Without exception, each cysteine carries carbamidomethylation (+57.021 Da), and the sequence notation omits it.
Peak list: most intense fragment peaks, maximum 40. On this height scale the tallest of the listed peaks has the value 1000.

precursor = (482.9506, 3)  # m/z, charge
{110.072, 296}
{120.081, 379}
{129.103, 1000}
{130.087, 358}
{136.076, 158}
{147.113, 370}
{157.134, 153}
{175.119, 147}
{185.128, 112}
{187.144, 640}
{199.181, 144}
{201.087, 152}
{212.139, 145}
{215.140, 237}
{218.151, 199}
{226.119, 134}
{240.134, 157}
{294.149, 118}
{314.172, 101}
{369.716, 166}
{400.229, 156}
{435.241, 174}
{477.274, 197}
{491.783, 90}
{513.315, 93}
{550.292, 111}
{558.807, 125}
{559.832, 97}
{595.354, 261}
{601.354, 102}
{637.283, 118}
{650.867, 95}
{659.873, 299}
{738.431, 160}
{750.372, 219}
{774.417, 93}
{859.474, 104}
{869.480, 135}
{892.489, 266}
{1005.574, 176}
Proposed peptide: KEALLFEREIAK, probability 99%
Modified residues: none; Molecular formula: C66H111N17O19; Theoretical neutral mass: 1445.8242 Da; Explained intensity: 51%; Precursor neutral mass: 1445.830 Da; Order taken from the database: F6-E9
Peaks accounted for:
{110.072, 296} = ?
{120.081, 379} = imm. F
{129.103, 1000} = y1-H2O
{130.087, 358} = y1-NH3
{136.076, 158} = ?
{147.113, 370} = y1
{157.134, 153} = ?
{175.119, 147} = ?
{185.128, 112} = ?
{187.144, 640} = ?
{199.181, 144} = ?
{201.087, 152} = ?
{212.139, 145} = ?
{215.140, 237} = ?
{218.151, 199} = y2
{226.119, 134} = ?
{240.134, 157} = b2-H2O
{294.149, 118} = ?
{314.172, 101} = int. EAL
{369.716, 166} = ?
{400.229, 156} = ?
{435.241, 174} = ?
{477.274, 197} = precursor-NH3³⁺
{491.783, 90} = ?
{513.315, 93} = ?
{550.292, 111} = b9-NH3²⁺
{558.807, 125} = b9²⁺
{559.832, 97} = y9²⁺
{595.354, 261} = y10²⁺
{601.354, 102} = ?
{637.283, 118} = ?
{650.867, 95} = b11²⁺
{659.873, 299} = y11²⁺
{738.431, 160} = ?
{750.372, 219} = ?
{774.417, 93} = ?
{859.474, 104} = ?
{869.480, 135} = ?
{892.489, 266} = y7
{1005.574, 176} = y8

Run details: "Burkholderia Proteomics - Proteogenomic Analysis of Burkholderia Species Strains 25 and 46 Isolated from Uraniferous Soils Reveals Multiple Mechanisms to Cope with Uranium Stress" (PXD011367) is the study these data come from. Sample organism: Burkholderia sp. H5.7(2011). Sample conditions: strain: SRS-46; genome: SAMN08567954; material: cells; treatment: uranyl nitrate; dose: 1000 µM uranium; time: 1 day; medium: 4 M medium with 0.04% yeast extract. Cleaved with trypsin. Instrument used: Q Exactive.